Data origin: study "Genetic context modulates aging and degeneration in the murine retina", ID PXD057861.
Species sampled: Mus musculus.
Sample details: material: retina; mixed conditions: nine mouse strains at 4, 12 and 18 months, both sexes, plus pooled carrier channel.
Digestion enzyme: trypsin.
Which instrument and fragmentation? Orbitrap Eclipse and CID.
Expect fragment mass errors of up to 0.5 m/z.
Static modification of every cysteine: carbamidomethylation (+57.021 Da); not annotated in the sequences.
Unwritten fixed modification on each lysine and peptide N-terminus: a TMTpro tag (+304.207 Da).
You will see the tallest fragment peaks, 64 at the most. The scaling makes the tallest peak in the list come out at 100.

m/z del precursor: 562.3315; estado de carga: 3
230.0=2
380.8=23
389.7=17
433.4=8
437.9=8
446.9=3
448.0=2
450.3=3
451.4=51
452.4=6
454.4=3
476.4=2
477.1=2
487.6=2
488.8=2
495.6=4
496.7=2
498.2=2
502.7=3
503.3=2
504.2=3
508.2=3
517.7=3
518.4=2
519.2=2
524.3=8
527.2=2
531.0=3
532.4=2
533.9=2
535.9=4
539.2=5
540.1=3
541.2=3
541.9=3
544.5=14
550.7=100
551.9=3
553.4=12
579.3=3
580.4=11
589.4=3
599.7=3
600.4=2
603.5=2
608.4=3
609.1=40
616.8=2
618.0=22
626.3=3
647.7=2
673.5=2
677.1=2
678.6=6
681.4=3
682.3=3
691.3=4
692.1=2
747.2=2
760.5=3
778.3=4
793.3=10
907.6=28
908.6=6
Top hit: FLIDNPTEK
Conf.: 0.99
Theoretical neutral mass: 1683.9693 Da
Mass error: +2.0 ppm
Bonds covered: 6 of 8
Neutral mass: 1683.973 Da
Fragment ions: 380.8 (y4-H2O(2+)), 389.7 (y4(2+)), 433.4 (y1-H2O), 446.9 (y5(2+)), 451.4 (y1), 544.5 (b7-H2O(2+)), 553.4 (b7(2+)), 580.4 (y2), 609.1 (b8-H2O(2+)), 678.6 (b3), 681.4 (y3), 793.3 (b4), 907.6 (b5), 908.6 (b5 isotope)